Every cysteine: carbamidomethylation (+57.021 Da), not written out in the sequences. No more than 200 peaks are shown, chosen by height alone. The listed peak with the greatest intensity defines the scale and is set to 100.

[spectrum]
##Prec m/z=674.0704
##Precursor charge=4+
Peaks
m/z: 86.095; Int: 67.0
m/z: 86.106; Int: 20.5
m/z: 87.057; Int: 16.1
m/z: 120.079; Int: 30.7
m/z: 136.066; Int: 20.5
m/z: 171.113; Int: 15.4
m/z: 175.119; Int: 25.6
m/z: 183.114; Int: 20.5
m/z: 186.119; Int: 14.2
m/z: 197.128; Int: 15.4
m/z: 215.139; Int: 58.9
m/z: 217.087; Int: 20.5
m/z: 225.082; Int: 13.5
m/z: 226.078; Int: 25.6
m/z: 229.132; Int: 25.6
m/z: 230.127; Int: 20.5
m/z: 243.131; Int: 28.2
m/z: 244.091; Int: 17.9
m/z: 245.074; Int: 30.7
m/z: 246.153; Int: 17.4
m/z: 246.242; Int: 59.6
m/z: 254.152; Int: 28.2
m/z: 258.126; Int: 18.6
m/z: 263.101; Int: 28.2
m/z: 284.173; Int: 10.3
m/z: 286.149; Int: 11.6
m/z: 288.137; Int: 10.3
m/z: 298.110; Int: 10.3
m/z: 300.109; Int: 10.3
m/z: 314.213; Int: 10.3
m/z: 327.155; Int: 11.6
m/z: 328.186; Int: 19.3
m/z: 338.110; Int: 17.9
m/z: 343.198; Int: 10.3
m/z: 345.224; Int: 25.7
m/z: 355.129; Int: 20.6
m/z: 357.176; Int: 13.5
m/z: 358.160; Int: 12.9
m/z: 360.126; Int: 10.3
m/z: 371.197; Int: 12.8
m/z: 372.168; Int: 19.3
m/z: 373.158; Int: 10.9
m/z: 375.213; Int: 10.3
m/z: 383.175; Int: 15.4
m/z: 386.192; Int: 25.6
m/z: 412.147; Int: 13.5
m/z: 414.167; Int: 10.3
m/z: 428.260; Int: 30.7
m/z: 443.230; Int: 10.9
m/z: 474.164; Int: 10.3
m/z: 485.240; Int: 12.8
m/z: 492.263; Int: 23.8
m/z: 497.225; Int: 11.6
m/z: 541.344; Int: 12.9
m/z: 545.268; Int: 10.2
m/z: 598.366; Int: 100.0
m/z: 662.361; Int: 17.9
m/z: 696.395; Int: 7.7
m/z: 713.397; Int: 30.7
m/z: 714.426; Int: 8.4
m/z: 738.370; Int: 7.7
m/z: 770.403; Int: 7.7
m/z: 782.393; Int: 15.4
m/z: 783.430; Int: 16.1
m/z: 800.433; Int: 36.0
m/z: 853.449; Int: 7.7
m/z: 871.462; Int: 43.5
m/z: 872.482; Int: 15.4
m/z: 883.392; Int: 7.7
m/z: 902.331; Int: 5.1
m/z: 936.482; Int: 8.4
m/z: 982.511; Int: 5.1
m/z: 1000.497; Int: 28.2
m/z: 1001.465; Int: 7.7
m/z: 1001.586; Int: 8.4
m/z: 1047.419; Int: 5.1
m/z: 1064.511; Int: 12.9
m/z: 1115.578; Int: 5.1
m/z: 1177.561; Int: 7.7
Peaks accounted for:
598.366 y6-CH4SO
86.095 immonium L/I
215.139 a2
871.462 y9-CH4SO
120.079 immonium F
428.260 y4-CH4SO
713.397 y7-CH4SO
243.131 b2
345.224 y3
175.119 y1
229.132 y2-NH3
492.263 y4
662.361 y6
246.153 y2
87.057 immonium N
357.176 b3
1064.511 y10
358.160 int DEI
541.344 y5-CH4SO
485.240 b4
Ranking:
1. IENQEGLNNFDEILEASDGIM[Oxidation]VAR (prob. 0.90)
Precursor error: -4.6 ppm; Backbone bonds with an ion: 9 of 23; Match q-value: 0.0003; Species: Escherichia coli; Precursor neutral mass: 2692.252 Da

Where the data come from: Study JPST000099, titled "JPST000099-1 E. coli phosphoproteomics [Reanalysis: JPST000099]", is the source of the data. Species of origin: Escherichia coli. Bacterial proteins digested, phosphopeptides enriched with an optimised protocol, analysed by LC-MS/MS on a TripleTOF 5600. Experimental condition: extract: phosphopeptide enrichment. Cleaved with trypsin. The mass spectrometer used for acquisition was TripleTOF 5600.